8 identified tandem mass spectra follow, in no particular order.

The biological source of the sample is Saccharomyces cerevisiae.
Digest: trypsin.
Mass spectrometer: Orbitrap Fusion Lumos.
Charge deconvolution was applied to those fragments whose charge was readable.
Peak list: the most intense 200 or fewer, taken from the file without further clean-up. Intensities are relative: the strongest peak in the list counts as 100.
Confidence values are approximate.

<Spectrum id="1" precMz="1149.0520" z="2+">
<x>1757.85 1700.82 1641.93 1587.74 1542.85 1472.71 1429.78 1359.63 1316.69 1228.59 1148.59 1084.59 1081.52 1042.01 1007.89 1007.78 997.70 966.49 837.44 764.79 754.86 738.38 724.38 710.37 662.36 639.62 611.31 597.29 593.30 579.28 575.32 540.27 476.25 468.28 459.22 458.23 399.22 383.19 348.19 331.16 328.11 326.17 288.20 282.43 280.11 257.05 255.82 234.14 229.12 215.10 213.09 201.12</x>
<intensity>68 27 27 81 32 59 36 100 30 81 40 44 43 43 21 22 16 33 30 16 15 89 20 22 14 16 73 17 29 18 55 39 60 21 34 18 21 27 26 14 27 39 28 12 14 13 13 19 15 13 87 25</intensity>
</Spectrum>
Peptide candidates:
* VDPDLGLDLMFDEVYVQNSK (confidence 99%)
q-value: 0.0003 | Protein: Nucleoporin NUP192 (NUP192, P47054)
Assignments: {"234.14": "y2", "348.19": "y3", "476.25": "y4", "575.32": "y5", "738.38": "y6", "837.44": "y7", "966.49": "y8", "1081.52": "y9", "1228.59": "y10", "1359.63": "y11", "1472.71": "y12", "1587.74": "y13", "1700.82": "y14", "1757.85": "y15", "1042.01": "y18++", "215.10": "b2", "540.27": "b5", "597.29": "b6", "710.37": "b7", "331.16": "y3-NH3", "458.23": "y4-H2O", "459.22": "y4-NH3", "579.28": "b6-H2O", "201.12": "int. DL-CO", "213.09": "int. DP", "229.12": "int. DL", "326.17": "int. PDL", "328.11": "int. DPD", "383.19": "int. PDLG", "399.22": "int. DLGL", "611.31": "int. PDLGLD"}

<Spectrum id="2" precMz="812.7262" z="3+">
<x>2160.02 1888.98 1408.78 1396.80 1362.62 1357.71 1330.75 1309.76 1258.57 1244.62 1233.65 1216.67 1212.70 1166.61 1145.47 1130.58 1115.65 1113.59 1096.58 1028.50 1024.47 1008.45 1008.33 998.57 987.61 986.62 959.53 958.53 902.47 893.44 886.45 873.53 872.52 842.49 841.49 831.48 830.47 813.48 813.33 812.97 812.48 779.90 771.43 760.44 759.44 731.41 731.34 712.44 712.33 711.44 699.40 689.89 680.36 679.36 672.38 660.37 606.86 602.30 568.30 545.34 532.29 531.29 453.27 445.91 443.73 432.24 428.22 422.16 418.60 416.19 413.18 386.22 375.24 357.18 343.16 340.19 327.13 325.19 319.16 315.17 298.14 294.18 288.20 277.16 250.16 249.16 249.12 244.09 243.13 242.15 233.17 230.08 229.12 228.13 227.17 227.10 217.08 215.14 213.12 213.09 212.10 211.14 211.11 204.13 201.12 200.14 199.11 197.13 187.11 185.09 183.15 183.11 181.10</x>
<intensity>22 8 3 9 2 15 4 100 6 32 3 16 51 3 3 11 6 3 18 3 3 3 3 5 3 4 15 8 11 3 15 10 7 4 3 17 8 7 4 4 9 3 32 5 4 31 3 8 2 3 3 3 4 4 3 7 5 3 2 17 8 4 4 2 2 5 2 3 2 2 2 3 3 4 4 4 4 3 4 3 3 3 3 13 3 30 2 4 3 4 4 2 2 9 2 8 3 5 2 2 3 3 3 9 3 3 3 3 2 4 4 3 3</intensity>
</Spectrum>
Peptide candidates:
* YLLEDDEWKNDIMPEILDGK (confidence 99%)
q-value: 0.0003 | Protein: Nucleolar GTP-binding protein 1 (NOG1, Q02892)
Assignments: {"204.13": "y2", "319.16": "y3", "432.24": "y4", "771.43": "y7", "386.22": "y7++", "902.47": "y8", "1130.58": "y10", "1244.62": "y11", "779.90": "y13++", "2160.02": "y18", "277.16": "b2", "187.11": "y2-NH3", "249.16": "a2", "340.19": "int. PEI", "343.16": "int. NDI", "453.27": "int. PEIL", "568.30": "int. PEILD", "250.16": "a2 iso1"}

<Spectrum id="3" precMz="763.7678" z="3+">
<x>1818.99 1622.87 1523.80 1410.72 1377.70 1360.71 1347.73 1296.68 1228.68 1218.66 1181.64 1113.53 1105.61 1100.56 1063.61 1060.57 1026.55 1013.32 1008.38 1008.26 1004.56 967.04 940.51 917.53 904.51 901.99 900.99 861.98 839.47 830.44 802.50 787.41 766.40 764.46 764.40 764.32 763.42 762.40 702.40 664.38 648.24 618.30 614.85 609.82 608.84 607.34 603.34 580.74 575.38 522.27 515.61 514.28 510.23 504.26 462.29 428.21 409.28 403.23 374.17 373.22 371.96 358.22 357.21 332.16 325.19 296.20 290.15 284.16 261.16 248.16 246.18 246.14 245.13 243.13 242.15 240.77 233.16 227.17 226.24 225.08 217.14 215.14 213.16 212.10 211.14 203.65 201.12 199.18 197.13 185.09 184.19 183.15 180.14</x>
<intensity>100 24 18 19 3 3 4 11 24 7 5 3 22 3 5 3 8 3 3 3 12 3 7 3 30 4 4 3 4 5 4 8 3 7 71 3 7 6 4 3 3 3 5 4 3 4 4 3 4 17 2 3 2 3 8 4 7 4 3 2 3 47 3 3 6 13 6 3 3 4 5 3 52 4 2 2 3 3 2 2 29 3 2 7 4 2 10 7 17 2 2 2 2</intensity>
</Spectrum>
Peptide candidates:
* MLLIPVVLNDQLTHVVEEVK (confidence 99%)
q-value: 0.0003 | Protein: Dynein heavy chain, cytoplasmic (DYN1, P36022)
Assignments: {"246.18": "y2", "504.26": "y4", "603.34": "y5", "702.40": "y6", "940.51": "y8", "1181.64": "y10", "1296.68": "y11", "1410.72": "y12", "1523.80": "y13", "1622.87": "y14", "1818.99": "y16", "245.13": "b2", "358.22": "b3", "357.21": "y3-H2O", "900.99": "y16-H2O++", "217.14": "a2", "183.15": "int. IP-CO", "197.13": "int. PV", "199.18": "int. LL-CO", "211.14": "int. IP", "213.16": "int. VL", "215.14": "int. LT", "227.17": "int. LL", "242.15": "int. QL", "296.20": "int. PVV", "409.28": "int. IPVV", "246.14": "b2 iso1"}

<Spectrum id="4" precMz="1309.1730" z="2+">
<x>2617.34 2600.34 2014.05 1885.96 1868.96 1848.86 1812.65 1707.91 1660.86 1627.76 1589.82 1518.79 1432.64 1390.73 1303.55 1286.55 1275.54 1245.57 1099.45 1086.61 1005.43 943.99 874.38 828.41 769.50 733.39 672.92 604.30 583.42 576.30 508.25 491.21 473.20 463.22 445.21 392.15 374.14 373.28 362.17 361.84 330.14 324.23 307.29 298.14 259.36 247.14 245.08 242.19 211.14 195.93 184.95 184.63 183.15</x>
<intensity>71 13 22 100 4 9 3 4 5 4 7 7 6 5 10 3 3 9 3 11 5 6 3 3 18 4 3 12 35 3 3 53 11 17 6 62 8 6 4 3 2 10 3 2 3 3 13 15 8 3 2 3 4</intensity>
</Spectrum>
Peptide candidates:
* EDFVIKPEAAGASTDTSEWPLLLK (confidence 90%)
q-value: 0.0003 | Protein: H/ACA ribonucleoprotein complex subunit CBF5 (CBF5, P33322)
Assignments: {"373.28": "y3", "583.42": "y5", "769.50": "y6", "1086.61": "y9", "1885.96": "y18", "2014.05": "y19", "245.08": "b2", "392.15": "b3", "491.21": "b4", "604.30": "b5", "1848.86": "b18", "242.19": "y2-H2O", "374.14": "b3-H2O", "473.20": "b4-H2O", "463.22": "a4", "576.30": "a5", "2617.34": "p", "183.15": "int. PL-CO", "211.14": "int. PL", "247.14": "int. FV", "298.14": "int. PEA", "324.23": "int. PLL", "362.17": "int. DFV"}

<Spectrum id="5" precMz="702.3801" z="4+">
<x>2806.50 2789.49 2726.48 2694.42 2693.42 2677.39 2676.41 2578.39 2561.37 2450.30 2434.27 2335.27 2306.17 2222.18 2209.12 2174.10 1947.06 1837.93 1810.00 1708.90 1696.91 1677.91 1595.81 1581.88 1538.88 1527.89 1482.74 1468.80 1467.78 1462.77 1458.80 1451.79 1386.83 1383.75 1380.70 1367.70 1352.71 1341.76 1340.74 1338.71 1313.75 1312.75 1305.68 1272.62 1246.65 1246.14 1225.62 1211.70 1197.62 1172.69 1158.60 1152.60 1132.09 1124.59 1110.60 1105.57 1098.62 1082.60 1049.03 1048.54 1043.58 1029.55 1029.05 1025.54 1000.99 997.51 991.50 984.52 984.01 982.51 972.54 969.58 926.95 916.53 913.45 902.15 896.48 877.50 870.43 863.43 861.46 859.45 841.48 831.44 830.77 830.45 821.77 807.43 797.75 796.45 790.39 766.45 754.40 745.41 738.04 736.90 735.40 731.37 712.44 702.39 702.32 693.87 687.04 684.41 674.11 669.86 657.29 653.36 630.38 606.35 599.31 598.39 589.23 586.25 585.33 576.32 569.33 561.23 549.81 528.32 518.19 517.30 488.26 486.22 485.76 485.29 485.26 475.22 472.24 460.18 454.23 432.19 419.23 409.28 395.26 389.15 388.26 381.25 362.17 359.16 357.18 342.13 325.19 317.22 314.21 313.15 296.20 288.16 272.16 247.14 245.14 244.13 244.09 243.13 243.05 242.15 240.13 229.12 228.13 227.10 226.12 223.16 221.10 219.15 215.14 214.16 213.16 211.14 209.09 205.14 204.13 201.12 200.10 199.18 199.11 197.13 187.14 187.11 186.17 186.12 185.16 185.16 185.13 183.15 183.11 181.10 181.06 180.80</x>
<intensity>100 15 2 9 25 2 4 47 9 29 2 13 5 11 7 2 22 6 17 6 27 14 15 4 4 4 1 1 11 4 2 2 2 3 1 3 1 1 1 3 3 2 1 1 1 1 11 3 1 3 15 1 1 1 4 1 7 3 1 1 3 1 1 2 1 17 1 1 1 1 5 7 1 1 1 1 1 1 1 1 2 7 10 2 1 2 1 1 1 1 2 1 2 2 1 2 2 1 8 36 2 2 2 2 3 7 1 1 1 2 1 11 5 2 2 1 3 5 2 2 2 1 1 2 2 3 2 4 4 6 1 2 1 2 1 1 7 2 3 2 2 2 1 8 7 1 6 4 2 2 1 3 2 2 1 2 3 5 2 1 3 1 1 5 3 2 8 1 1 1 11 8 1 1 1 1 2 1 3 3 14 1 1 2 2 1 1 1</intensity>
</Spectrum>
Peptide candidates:
* LDKDLFQHIDIQELEKENPLALGK (confidence 99%)
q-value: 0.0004 | Protein: Transcription elongation factor SPT6 (SPT6, P23615)
Assignments: {"204.13": "y2", "317.22": "y3", "388.26": "y4", "598.39": "y6", "712.44": "y7", "841.48": "y8", "969.58": "y9", "485.29": "y9++", "1098.62": "y10", "549.81": "y10++", "1211.70": "y11", "606.35": "y11++", "1340.74": "y12", "1581.88": "y14", "1696.91": "y15", "1810.00": "y16", "1947.06": "y17", "2222.18": "y19", "2335.27": "y20", "2450.30": "y21", "2578.39": "y22", "2693.42": "y23", "674.11": "y23++++", "229.12": "b2", "472.24": "b4", "585.33": "b5", "997.51": "b8", "1110.60": "b9", "1225.62": "b10", "1338.71": "b11", "669.86": "b11++", "1595.81": "b13", "1708.90": "b14", "1837.93": "b15", "2209.12": "b18", "2306.17": "b19", "830.77": "b21+++", "186.12": "y2-H2O", "187.11": "y2-NH3", "1029.05": "y18-H2O++", "2561.37": "y22-NH3", "2676.41": "y23-NH3", "454.23": "b4-H2O", "201.12": "a2", "1082.60": "a9", "1197.62": "a10", "2806.50": "p", "183.15": "int. PL-CO", "185.13": "int. LA", "211.14": "int. PL", "215.14": "int. EL-CO", "242.15": "int. IQ", "243.13": "int. EL", "244.09": "int. EN", "244.13": "int. DK", "325.19": "int. NPL", "357.18": "int. DIQ", "359.16": "int. DKD", "395.26": "int. PLAL", "486.22": "int. DIQE", "205.14": "y2 iso1", "1029.55": "y18-H2O++ iso1", "2677.39": "y23-NH3 iso1", "2694.42": "y23 iso1"}

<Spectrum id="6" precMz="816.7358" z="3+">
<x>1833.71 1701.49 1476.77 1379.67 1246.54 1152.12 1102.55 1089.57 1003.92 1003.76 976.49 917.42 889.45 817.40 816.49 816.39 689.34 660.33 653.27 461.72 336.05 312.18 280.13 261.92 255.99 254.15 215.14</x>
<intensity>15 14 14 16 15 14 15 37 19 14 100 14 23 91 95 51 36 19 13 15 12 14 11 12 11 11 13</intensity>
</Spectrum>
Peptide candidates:
* FPEEVESVAEELISSLTFEHR (confidence 90%)
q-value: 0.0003 | Protein: Elongator complex protein 1 (IKI3, Q06706)
Assignments: {"312.18": "y2", "689.34": "y5", "889.45": "y7", "976.49": "y8", "1089.57": "y9", "1102.55": "y19++", "917.42": "b8", "1246.54": "b11", "215.14": "int. LT"}

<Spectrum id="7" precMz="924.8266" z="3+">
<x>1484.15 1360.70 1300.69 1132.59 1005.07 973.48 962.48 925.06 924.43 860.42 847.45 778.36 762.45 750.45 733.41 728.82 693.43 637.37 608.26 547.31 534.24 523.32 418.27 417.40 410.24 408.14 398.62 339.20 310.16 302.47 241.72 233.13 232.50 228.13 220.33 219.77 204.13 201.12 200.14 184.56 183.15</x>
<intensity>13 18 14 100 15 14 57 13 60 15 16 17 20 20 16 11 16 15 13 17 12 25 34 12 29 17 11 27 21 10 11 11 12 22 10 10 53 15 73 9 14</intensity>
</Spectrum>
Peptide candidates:
* NIPIQAIGLSLYEDLGLDNSVETIGK (confidence 90%)
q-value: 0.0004 | Protein: Xanthine phosphoribosyltransferase 1 (XPT1, P47165)
Assignments: {"204.13": "y2", "418.27": "y4", "547.31": "y5", "733.41": "y7", "847.45": "y8", "962.48": "y9", "1132.59": "y11", "1360.70": "y13", "228.13": "b2", "637.37": "b6", "750.45": "b7", "201.12": "y4-NH3++", "200.14": "a2", "339.20": "int. PIQ", "408.14": "int. YED", "410.24": "int. PIQA", "523.32": "int. PIQAI"}

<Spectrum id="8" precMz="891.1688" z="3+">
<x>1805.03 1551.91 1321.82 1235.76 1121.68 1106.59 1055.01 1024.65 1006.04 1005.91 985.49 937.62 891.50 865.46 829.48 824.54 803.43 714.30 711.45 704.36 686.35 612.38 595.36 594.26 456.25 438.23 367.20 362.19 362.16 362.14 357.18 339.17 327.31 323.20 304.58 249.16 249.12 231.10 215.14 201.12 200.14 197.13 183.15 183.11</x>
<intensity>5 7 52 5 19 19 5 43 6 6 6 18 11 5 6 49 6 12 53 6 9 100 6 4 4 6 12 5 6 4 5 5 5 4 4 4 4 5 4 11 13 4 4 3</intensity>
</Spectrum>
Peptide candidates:
* SLSSVTFVAEVTEPSLSLLVPILNR (confidence 90%)
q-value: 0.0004 | Protein: [NU+] prion formation protein 1 (NEW1, Q08972)
Assignments: {"612.38": "y5", "711.45": "y6", "824.54": "y7", "937.62": "y8", "1024.65": "y9", "1321.82": "y12", "1551.91": "y14", "201.12": "b2", "595.36": "y5-NH3", "183.11": "b2-H2O", "357.18": "b4-H2O", "456.25": "b5-H2O", "704.36": "b7-H2O", "803.43": "b8-H2O", "197.13": "int. VP", "231.10": "int. TE", "249.12": "int. TF"}